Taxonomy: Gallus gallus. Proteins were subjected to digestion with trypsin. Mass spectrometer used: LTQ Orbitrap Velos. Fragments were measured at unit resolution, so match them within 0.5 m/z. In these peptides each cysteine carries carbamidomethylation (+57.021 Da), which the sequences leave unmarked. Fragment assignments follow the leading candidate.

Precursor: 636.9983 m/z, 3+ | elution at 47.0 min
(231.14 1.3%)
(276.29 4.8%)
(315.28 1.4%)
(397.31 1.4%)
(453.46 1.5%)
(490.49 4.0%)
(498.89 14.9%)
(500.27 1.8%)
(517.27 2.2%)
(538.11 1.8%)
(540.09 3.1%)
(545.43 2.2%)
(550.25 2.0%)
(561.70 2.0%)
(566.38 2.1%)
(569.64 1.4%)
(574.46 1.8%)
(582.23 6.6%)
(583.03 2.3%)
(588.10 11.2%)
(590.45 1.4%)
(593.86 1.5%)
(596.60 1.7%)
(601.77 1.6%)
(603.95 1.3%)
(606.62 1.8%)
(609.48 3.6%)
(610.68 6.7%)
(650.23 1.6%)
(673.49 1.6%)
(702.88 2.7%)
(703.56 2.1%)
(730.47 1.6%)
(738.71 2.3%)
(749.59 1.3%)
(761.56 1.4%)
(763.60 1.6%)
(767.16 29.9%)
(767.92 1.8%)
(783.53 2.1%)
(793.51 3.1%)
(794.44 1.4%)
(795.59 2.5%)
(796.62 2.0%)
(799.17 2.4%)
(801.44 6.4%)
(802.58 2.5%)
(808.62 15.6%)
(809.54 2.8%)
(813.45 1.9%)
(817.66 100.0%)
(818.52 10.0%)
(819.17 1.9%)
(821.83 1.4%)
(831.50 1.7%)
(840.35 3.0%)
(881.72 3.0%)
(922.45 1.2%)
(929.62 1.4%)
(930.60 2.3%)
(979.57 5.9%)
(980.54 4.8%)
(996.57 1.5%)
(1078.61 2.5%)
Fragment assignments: [(517.27, "y4"), (793.51, "y6"), (979.57, "y8"), (490.49, "y8^2"), (1078.61, "y9"), (702.88, "y11^2"), (738.71, "y12^2"), (767.16, "y13^2"), (817.66, "y14^2"), (881.72, "y15^2"), (588.10, "y15^3"), (276.29, "b2"), (930.60, "b8"), (808.62, "y14-H2O^2"), (794.44, "y6 13C")]
Candidate: FKTGAYYVGEYLQNKK, probability 0.99
Modified residues: none | Molecular formula: C90H133N21O25 | Calculated monoisotopic mass: 1907.9781 Da | Source protein: Radial spoke head 1 homolog (RSPH1, A0A8V0Y3Q6) | Protein's organism: Gallus gallus